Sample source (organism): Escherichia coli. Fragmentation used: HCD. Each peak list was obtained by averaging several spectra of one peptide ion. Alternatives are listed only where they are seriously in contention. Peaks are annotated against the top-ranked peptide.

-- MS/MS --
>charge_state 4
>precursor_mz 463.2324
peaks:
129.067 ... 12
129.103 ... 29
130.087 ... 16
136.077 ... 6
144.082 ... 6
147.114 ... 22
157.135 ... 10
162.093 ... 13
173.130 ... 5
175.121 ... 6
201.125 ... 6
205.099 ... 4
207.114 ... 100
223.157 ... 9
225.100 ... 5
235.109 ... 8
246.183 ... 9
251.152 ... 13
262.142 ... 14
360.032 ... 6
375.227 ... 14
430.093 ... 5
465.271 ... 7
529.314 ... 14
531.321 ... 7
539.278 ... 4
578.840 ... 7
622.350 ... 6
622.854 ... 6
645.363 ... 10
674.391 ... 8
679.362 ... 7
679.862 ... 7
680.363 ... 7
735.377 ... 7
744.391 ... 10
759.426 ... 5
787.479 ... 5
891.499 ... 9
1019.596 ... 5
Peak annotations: 147.114: y1 +K, 262.142: y2 +D, 375.227: y3 +L, 531.321: y5 +GV, 645.363: y6 +N, 891.499: y8 +FV, 1019.596: y9 +K, 622.350: y11(2+) +SH, 679.862: y12(2+) +D, 539.278: y15(3+) +GAE, 235.109: b2 +SF, 129.103: y1-H2O, 130.087: y1-NH3, 735.377: y13-H2O(2+), 207.114: a2, 129.067: int(GA), 205.099: int(FG), 225.100: int(SH), 622.854: y11(2+) M+1, 680.363: y12(2+) M+1
Match: SFGAEDSHKFVNGVLDK
Posterior probability: 0.99
Next best: none in contention
PTMs: none | Molecular formula: C82H124N22O27 | Theoretical neutral mass: 1848.9006 Da | Explained intensity: 65% | Bond coverage: 10 of 16 | Organism: Escherichia coli